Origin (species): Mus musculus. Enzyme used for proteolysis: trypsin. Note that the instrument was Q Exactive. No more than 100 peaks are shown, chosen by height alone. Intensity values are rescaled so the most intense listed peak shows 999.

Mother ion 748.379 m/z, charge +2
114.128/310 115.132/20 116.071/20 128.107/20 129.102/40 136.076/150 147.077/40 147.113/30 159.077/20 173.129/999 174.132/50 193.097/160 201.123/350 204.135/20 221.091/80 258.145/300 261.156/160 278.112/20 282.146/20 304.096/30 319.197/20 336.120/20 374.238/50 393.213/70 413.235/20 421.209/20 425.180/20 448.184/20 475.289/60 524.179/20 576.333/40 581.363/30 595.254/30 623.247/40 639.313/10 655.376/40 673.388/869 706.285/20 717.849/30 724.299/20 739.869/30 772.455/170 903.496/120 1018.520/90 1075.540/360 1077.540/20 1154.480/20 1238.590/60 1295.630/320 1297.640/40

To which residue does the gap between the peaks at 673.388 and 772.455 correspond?
With a residue mass of 99.068, valine (V) matches the gap of 99.067.

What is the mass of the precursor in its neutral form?
Neutral mass: 1494.743 Da; formula: (m/z − 1.00728) × 2.

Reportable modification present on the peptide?
No, none to report.

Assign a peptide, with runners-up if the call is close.
TVGYGDMVPTTIGGK
Confidence: 0.99

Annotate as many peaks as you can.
[(129.10, "y1-H2O"), (136.08, "Imm-Y"), (147.11, "y1"), (173.13, "a2"), (174.13, "a2+i"), (193.10, "internal GY-CO"), (201.12, "b2"), (204.14, "y2"), (221.09, "internal GY"), (258.15, "b3"), (261.16, "y3"), (278.11, "internal GYG"), (304.10, "internal GDM"), (336.12, "internal YGD"), (374.24, "y4"), (393.21, "a4"), (421.21, "b4"), (475.29, "y5"), (576.33, "y6"), (639.31, "y13-H2O²⁺"), (655.38, "y7-H2O"), (673.39, "y7"), (706.29, "b7-H2O"), (724.30, "b7"), (739.87, "precursor-NH3²⁺"), (772.46, "y8"), (903.50, "y9"), (1018.52, "y10"), (1075.54, "y11"), (1295.63, "y13")]

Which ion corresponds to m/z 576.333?
Ion: y6. m/z: 576.333. Corresponds to the last 6 residues (TTIGGK), charge 1+.

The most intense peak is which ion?
Ion: a2. m/z: 173.129. Corresponds to the first 2 residues (TV), charge 1+, minus CO.

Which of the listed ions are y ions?
y1, y2, y3, y4, y5, y6, y7, y8, y9, y10, y11 and y13.

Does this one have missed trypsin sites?
None.